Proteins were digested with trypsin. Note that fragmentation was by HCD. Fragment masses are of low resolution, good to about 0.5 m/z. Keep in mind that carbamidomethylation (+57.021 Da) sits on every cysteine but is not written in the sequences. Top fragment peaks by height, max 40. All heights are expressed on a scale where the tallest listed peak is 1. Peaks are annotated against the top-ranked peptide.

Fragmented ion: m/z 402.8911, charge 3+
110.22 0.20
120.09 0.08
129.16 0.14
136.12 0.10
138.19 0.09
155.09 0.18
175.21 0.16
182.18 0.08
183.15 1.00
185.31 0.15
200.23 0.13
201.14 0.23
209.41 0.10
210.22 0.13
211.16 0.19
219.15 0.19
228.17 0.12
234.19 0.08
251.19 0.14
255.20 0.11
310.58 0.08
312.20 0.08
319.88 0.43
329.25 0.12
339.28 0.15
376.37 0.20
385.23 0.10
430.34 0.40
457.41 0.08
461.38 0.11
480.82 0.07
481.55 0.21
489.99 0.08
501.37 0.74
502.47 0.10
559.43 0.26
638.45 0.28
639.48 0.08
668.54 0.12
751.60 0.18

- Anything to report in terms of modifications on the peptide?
  No, none to report.

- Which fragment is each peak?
  175.21 (y1), 329.25 (y3), 430.34 (y4), 501.37 (y5), 251.19 (y5^2), 638.45 (y6), 319.88 (y6^2), 751.60 (y7), 376.37 (y7^2), 489.99 (y9^2), 255.20 (y2-17), 312.20 (y3-17), 480.82 (y9-18^2), 211.16 (b2-18), 339.28 (b3-18), 201.14 (a2), 110.22 (H immonium), 502.47 (y5 isotope), 639.48 (y6 isotope)

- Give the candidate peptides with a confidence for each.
  EVQVLHATGPR
Probability correct: 0.99
Other contenders: -

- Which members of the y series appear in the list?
  y1, y3, y4, y5, y6, y7 and y9.

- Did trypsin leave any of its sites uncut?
  Count: 0.